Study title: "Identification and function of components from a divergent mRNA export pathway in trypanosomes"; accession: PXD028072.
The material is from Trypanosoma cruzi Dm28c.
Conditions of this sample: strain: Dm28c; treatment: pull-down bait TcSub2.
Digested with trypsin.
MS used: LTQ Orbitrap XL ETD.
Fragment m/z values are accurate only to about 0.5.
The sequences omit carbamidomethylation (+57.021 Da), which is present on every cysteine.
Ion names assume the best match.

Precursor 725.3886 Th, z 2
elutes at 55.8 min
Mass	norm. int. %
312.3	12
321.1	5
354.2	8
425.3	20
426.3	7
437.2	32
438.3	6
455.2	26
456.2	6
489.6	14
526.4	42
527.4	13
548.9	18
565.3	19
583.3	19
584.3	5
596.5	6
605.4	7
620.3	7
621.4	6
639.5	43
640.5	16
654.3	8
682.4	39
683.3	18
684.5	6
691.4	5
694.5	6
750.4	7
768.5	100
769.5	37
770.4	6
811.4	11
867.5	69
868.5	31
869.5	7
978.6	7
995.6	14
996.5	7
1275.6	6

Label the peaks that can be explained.
312.3 y2+, 354.2 b3+, 425.3 y3+, 426.3 y3+ 13C, 437.2 b4-H2O+, 455.2 b4+, 456.2 b4+ 13C, 489.6 y8-H2O++, 526.4 y4+, 527.4 y4+ 13C, 548.9 y9++, 565.3 b5-H2O+, 583.3 b5+, 584.3 b5+ 13C, 596.5 y10-H2O++, 605.4 y10++, 639.5 y5+, 640.5 y5+ 13C, 654.3 a6+, 682.4 b6+, 683.3 b6+ 13C, 750.4 y6-H2O+, 768.5 y6+, 769.5 y6+ 13C, 811.4 b7+, 867.5 y7+, 868.5 y7+ 13C, 978.6 y8-NH3+, 995.6 y8+, 996.5 y8+ 13C, 1275.6 b11+

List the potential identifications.
(pyro)-QELTQVELTLHR, probability 0.99

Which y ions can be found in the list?
y2, y3, y4, y5, y6, y7, y8, y9 and y10.

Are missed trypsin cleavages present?
None.